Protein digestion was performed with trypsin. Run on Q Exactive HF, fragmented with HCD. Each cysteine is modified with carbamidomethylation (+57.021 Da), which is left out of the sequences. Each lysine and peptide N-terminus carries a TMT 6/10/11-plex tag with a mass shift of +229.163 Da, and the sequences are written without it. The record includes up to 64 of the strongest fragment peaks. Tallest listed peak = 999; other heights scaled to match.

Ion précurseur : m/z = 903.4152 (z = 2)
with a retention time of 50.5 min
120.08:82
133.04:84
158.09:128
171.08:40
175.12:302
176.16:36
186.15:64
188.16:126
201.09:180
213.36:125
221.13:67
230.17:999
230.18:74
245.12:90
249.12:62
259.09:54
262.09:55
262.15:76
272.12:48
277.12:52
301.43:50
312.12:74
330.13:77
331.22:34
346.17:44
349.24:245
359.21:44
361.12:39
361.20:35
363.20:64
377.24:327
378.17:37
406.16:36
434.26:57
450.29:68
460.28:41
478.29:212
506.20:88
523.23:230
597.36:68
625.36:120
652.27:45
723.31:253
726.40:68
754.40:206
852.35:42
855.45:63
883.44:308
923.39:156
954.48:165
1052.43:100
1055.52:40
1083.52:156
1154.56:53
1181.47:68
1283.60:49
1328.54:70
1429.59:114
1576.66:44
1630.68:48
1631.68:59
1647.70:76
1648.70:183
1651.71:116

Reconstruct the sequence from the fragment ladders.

Precursor record: m/z 903.4152 | charge 2+ | neutral mass 1804.816 Da.

y ions read from the C-terminal end; the starting point is water plus a proton (19.018):
y1 175.12: +156.10 = R
y2 262.15: +87.03 = S
y3 363.20: +101.05 = T
y4 523.23: +160.03 = C(+57.02)
y5 652.27: +129.04 = E
y6 723.31: +71.04 = A
y7 852.35: +129.04 = E
y8 923.39: +71.04 = A
y9 1052.43: +129.04 = E
y10 1181.47: +129.04 = E
y11 1328.54: +147.07 = F
y12 1429.59: +101.05 = T
End of the y ladder to MH+: 376.23 = F with the terminal +229.16

b ladder, read from the N-terminal end, beginning with a proton (1.007):
b1 377.24: +376.23 = F with the terminal +229.16
b2 478.29: +101.05 = T
b3 625.36: +147.07 = F
b4 754.40: +129.04 = E
b5 883.44: +129.04 = E
b6 954.48: +71.04 = A
b7 1083.52: +129.04 = E
b8 1154.56: +71.04 = A
b9 1283.60: +129.04 = E

The matched sequence, FTFEEAEAECTSR, has a theoretical mass of 1804.814 Da.

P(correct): 99%
Fragment matches:
120.08  immonium F
133.04  immonium C(cam)
158.09  y1-NH3
175.12  y1
201.09  int EA
221.13  int TF-CO
230.17  cleaved tag
245.12  y2-NH3
249.12  int TF
259.09  int EE
262.09  int CT
262.15  y2
272.12  int AEA
277.12  int FE
312.12  int EEA-H2O
330.13  int EEA
346.17  y3-NH3
349.24  a1
361.12  int AEC
363.20  y3
377.24  b1
378.17  int TFE
406.16  int FEE
450.29  a2
460.28  b2-H2O
478.29  b2
506.20  y4-NH3
523.23  y4
597.36  a3
625.36  b3
652.27  y5
723.31  y6
726.40  a4
754.40  b4
852.35  y7
855.45  a5
883.44  b5
923.39  y8
954.48  b6
1052.43  y9
1055.52  a7
1083.52  b7
1154.56  b8
1181.47  y10
1283.60  b9
1328.54  y11
1429.59  y12